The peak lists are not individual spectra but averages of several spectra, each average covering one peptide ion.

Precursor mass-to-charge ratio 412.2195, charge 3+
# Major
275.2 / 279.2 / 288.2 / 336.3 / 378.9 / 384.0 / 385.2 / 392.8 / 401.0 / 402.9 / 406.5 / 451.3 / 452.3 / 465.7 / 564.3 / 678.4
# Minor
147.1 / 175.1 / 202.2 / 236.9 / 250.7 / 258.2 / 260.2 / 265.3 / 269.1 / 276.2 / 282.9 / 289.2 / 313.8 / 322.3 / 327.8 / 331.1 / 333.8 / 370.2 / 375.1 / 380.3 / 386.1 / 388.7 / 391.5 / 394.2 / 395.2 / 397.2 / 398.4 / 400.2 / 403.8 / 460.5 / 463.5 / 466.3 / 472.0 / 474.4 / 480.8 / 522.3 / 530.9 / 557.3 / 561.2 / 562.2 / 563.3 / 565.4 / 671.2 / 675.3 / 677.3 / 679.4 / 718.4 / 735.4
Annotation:
- 175.1: y1 +R
- 288.2: y2 +I
- 451.3: y3 +Y
- 564.3: y4 +L
- 678.4: y5 +N
- 735.4: y6 +G
- 480.8: y8^2 +QP
- 275.2: b2 +HH
- 557.3: b5 +QPG
- 279.2: b5^2
- 671.2: b6 +N
- 336.3: b6^2
- 392.8: b7^2 +L
- 474.4: b8^2 +Y
- 530.9: b9^2 +I
- 718.4: y6-NH3
- 385.2: b3-H2O
- 465.7: b8-NH3^2 or b8-H2O^2
- 406.5: precursor-H2O^3
- 386.1: b3-H2O iso1
- 452.3: y3 iso1
- 565.4: y4 iso1
- 679.4: y5 iso1
Possible sequences: {"HHQPGNLYIR": "99%"}
PTMs: none; Calculated mass: 1233.6367 Da; Matched intensity: 60%; Source protein: Mitochondrial protein import protein mas5 (mas5, O74752); Species: Schizosaccharomyces pombe; Order not fixed by the main ion series: Q3-P4

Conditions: Sample from Schizosaccharomyces pombe. Fragmentation method: CID. Fragment tolerance: 0.5 m/z.